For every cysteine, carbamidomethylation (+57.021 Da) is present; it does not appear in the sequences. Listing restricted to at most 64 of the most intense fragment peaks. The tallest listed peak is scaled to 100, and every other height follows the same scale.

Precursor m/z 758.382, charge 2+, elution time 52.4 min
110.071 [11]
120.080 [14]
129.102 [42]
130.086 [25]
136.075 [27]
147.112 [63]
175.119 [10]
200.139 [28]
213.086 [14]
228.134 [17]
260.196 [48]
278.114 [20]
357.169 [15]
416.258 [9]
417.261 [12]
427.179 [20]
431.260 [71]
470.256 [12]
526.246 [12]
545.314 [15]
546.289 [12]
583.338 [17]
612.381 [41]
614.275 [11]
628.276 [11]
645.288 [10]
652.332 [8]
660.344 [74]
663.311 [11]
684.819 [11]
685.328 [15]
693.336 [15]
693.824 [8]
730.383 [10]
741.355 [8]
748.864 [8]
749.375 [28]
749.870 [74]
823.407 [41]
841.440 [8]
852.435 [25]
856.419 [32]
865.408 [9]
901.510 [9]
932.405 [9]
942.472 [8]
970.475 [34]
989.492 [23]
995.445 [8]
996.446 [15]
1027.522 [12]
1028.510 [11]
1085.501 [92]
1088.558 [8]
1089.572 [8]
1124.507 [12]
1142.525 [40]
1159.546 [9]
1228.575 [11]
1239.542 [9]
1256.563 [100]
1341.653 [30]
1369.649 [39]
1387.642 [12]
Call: RFLQDYFDGNLK (confidence 99%)
PTMs: none
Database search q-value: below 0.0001
Species: Homo sapiens
Precursor neutral mass: 1514.749 Da
Peptide ends: one end was not made by the enzyme
Residues whose order the peaks leave open: R1-L3
Marked peaks: 120.080 = F immonium, 129.102 = y1-H2O, 130.086 = y1-NH3, 136.075 = Y immonium, 147.112 = y1, 200.139 = int(NL-CO), 228.134 = int(NL), 260.196 = y2, 417.261 = b3, 431.260 = y4, 545.314 = b4, 546.289 = y5, 660.344 = b5, 685.328 = b11++, 749.375 = precursor-H2O++, 749.870 = precursor-NH3++, 823.407 = b6, 856.419 = y7, 970.475 = b7, 1085.501 = b8, 1124.507 = b9-H2O, 1142.525 = b9, 1228.575 = a10, 1239.542 = b10-NH3, 1256.563 = b10, 1341.653 = y11-H2O, 1369.649 = b11

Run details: The sample derives from Homo sapiens. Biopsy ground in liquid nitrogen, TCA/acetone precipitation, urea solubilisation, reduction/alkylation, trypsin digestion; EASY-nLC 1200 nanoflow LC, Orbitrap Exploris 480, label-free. Experimental condition: material: colon biopsy tissue; clinical group: severe ulcerative colitis; treatment: none (no infliximab history). Digestion: trypsin. Note that the data were acquired on Orbitrap Exploris 480 with HCD fragmentation.